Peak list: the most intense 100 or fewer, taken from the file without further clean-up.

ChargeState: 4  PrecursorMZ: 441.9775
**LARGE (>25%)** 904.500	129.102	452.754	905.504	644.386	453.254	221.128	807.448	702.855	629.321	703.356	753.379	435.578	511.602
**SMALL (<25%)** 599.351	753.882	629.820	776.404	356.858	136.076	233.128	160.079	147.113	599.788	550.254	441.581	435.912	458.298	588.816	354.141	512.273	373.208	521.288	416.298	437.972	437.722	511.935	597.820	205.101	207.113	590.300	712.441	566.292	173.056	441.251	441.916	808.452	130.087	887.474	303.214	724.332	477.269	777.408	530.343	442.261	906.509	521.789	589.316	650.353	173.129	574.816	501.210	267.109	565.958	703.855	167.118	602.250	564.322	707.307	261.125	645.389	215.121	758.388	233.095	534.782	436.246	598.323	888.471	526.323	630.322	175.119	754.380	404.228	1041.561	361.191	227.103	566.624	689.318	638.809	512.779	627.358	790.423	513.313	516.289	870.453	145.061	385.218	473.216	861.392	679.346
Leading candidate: KMTFSEHPYNNLRK [99%]
Monoisotopic mass: 1763.8777 Da
Share of listed intensity explained: 57%
Bonds covered: 11 of 13
Observed mass: 1763.881 Da
Interpreted peaks:
- 904.50: y7
- 129.10: y1-H2O
- 452.75: y7++
- 905.50: y7 M+1
- 644.39: y5
- 453.25: y7++ M+1
- 807.45: y6
- 702.86: y11++
- 629.32: y10++
- 703.36: y11++ M+1
- 753.38: y12++
- 753.88: y12++ M+1
- 629.82: y10++ M+1
- 136.08: Imm-Y
- 233.13: PY-CO internal
- 147.11: y1
- 354.14: SEH internal
- 521.29: y8++
- 416.30: y3
- 437.97: precursor-NH3++++ M+1
- 437.72: precursor-NH3++++
- 205.10: MT-CO internal
- 808.45: y6 M+1
- 130.09: y1-NH3
- 887.47: y7-NH3
- 303.21: y2
- 724.33: b6
- 530.34: y4
- 906.51: y7 M+2
- 521.79: y8++ M+1
- 501.21: FSEH internal
- 267.11: EH internal
- 703.86: y11++ M+2
- 707.31: b6-NH3
- 261.13: PY internal
- 645.39: y5 M+1
- 233.10: MT internal
- 888.47: y7-NH3 M+1
- 630.32: y10++ M+2
- 754.38: y12++ M+2
- 404.23: y6++
- 1041.56: y8
- 361.19: b3
- 627.36: y5-NH3
- 790.42: y6-NH3
- 513.31: y4-NH3
- 861.39: b7

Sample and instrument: Source organism: Homo sapiens. Sample conditions: strain: U2OS; treatment: untreated; time: 0 h; extract: His10-SUMO-2 conjugate purification (denaturing). Proteolysis: trypsin. Ion dissociation was performed by HCD.